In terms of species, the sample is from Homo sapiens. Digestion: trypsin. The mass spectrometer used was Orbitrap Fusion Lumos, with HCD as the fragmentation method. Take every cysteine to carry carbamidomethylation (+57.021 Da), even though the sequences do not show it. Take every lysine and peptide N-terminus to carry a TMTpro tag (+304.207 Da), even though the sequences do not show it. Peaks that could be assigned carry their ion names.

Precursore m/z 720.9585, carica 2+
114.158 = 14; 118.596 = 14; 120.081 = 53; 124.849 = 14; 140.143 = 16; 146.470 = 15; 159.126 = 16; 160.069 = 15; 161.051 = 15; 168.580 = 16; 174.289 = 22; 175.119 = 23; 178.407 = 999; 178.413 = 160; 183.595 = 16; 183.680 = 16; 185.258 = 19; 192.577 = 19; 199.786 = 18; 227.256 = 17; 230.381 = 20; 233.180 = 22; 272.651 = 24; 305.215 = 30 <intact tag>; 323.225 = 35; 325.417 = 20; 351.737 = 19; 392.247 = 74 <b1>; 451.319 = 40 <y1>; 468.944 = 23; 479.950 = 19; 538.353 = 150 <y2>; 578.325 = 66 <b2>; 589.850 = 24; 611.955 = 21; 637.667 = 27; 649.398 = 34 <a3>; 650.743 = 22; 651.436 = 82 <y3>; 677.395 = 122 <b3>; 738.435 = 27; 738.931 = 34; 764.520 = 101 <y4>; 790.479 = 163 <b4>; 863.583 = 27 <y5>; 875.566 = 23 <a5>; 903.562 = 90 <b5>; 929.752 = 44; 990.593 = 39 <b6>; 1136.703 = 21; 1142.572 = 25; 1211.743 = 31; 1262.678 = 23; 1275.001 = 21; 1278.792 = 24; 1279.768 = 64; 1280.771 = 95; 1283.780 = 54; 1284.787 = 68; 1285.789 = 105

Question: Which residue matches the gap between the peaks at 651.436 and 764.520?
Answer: A gap of 113.084 fits leucine or isoleucine (L/I), residue mass 113.084.

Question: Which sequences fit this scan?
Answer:
#1 SWVLISK - 0.90
#2 SWVLLSK - 0.10
I/L variants: identical fragment masses.

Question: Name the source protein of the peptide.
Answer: Sperm-associated antigen 5 (SPAG5, Q96R06), residues 506 to 512 (shared; other genes: 1).

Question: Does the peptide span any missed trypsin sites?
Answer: None were missed.

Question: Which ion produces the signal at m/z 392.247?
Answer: The m/z 392.247 peak is b1, meaning the first residue (S), charge 1+.